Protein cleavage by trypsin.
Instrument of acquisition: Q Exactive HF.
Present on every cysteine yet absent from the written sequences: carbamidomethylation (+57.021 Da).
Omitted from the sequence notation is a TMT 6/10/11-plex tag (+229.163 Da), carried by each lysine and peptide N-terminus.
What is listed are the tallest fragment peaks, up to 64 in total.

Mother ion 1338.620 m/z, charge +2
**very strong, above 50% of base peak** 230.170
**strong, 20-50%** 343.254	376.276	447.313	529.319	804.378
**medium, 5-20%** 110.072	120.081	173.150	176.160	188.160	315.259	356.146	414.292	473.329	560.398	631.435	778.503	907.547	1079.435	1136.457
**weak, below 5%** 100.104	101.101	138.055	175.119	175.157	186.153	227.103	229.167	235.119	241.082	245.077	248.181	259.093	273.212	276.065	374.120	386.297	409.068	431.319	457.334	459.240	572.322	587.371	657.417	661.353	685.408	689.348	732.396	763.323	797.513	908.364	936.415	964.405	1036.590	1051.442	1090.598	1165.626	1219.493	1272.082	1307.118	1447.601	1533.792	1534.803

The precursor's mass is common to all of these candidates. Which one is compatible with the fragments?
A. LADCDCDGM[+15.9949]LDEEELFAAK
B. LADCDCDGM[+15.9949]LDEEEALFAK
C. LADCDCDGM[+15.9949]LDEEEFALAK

C: LADCDCDGM[+15.9949]LDEEEFALAK. The b and y ions that match come to 14 for A, 14 for B and 16 for C.

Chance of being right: 0.99
Identified fragments: {"230.170": "cleaved tag", "376.276": "y1", "529.319": "b3", "447.313": "y2", "343.254": "b1", "804.378": "b5", "1079.435": "b7", "315.259": "a1", "560.398": "y3", "414.292": "b2", "631.435": "y4", "778.503": "y5", "1136.457": "b8", "907.547": "y6", "120.081": "imm. F", "1447.601": "b11-CH4SO", "1219.493": "b9-CH4SO", "386.297": "a2", "661.353": "a4", "259.093": "internal EE", "689.348": "b4", "964.405": "b6", "1165.626": "y8", "276.065": "internal DC", "245.077": "internal DE", "936.415": "a6", "1036.590": "y7", "241.082": "internal EE-H2O", "1534.803": "y12-CH4SO iso1", "374.120": "internal DEE", "1533.792": "y12-CH4SO", "1051.442": "a7"}